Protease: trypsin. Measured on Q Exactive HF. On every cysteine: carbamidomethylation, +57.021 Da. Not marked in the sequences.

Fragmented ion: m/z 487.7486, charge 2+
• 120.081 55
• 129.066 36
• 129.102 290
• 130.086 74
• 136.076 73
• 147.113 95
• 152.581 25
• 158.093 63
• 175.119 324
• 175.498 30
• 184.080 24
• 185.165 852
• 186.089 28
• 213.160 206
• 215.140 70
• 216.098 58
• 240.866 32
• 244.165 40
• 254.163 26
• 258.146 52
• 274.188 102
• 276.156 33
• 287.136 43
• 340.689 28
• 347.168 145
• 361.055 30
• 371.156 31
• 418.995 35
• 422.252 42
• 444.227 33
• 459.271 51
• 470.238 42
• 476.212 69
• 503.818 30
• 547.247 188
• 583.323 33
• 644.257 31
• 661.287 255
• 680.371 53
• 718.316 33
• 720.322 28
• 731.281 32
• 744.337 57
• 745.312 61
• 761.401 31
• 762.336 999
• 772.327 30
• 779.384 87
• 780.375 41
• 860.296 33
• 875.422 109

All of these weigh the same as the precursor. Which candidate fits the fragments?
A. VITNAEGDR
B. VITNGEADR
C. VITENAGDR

The answer is A. Match counts for b and y ions: 8 for A, 6 for B and 6 for C.

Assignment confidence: confident
Fragment assignments:
- 158.093: y1-NH3
- 175.119: y1
- 185.165: a2
- 186.089: int NA
- 213.160: b2
- 215.140: int IT
- 216.098: int TN
- 287.136: int TNA
- 347.168: y3
- 476.212: y4
- 547.247: y5
- 644.257: y6-NH3
- 661.287: y6
- 745.312: y7-NH3
- 762.336: y7
- 875.422: y8